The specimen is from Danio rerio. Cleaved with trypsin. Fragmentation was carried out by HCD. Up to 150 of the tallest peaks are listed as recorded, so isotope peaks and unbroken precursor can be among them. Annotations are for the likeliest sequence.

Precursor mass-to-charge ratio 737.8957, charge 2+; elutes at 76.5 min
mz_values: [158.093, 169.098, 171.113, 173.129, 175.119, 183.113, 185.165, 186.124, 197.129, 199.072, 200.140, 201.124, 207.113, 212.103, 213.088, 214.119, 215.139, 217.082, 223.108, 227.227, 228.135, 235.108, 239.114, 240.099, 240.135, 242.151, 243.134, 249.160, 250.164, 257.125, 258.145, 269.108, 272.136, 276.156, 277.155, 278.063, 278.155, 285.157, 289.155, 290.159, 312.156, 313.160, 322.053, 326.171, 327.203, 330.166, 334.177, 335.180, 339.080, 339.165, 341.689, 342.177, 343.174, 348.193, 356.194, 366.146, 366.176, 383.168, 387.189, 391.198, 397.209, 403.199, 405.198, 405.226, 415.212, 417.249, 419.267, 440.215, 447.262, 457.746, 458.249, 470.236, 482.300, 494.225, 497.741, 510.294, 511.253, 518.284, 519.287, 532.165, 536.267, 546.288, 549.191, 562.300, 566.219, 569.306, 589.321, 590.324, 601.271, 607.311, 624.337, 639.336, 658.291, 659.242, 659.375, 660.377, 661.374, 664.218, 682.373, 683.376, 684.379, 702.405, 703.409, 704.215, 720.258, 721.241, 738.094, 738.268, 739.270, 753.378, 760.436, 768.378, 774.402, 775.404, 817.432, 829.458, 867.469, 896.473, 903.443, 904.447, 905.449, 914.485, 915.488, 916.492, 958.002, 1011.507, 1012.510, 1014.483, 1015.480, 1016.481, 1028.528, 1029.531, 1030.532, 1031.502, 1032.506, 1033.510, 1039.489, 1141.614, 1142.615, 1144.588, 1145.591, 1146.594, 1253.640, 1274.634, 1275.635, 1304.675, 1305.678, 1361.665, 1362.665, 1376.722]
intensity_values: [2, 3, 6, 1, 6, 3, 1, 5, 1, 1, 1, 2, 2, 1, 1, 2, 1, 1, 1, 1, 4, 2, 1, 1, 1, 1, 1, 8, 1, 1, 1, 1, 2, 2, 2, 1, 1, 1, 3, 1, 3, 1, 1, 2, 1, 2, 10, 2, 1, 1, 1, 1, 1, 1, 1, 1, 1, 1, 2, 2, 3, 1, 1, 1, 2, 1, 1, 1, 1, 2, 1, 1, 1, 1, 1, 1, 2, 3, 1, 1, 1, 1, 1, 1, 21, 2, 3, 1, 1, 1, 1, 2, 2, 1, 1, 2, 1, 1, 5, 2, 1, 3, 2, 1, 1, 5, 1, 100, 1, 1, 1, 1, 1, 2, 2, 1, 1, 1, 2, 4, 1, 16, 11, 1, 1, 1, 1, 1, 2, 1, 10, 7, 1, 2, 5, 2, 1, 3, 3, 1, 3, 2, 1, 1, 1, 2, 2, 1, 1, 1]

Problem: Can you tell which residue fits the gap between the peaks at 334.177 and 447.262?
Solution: The gap equals 113.085 and corresponds to leucine or isoleucine (L/I), which has a residue mass of 113.084.

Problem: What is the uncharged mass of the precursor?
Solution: 1473.777 Da, found by subtracting 1.00728 from the m/z and multiplying the difference by 2.

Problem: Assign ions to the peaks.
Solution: 276.156 (y2), 405.198 (y3), 518.284 (y4), 589.321 (y5), 702.405 (y6), 817.432 (y7), 914.485 (y8), 457.746 (y8^2), 1028.528 (y9), 1141.614 (y10), 1304.675 (y11), 171.113 (b2), 334.177 (b3), 447.262 (b4), 258.145 (y2-H2O), 387.189 (y3-H2O), 896.473 (y8-H2O), 1011.507 (y9-NH3), 562.300 (y10-H2O^2), 419.267 (a4), 326.171 (PDL internal), 348.193 (AYI internal), 391.198 (YIN internal), 397.209 (PDLA internal), 440.215 (INPD internal), 510.294 (PDLAL internal), 639.336 (PDLALE internal), 335.180 (b3 iso1), 458.249 (y8^2 iso1), 519.287 (y4 iso1), 590.324 (y5 iso1), 703.409 (y6 iso1), 915.488 (y8 iso1), 916.492 (y8 iso2), 1012.510 (y9-NH3 iso1), 1029.531 (y9 iso1), 1030.532 (y9 iso2), 1142.615 (y10 iso1), 1305.678 (y11 iso1)

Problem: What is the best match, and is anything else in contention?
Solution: VAYINPDLALEEK, probability 0.99

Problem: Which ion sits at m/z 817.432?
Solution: You are looking at y7 at m/z 817.432, which corresponds to the last 7 residues (DLALEEK), charge 1+.

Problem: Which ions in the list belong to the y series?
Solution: y2, y3, y4, y5, y6, y7, y8, y9, y10 and y11.

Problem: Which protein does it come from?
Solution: Stress-induced-phosphoprotein 1 (stip1, Q5RKM3), residues 351 to 363.

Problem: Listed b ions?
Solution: b2, b3 and b4.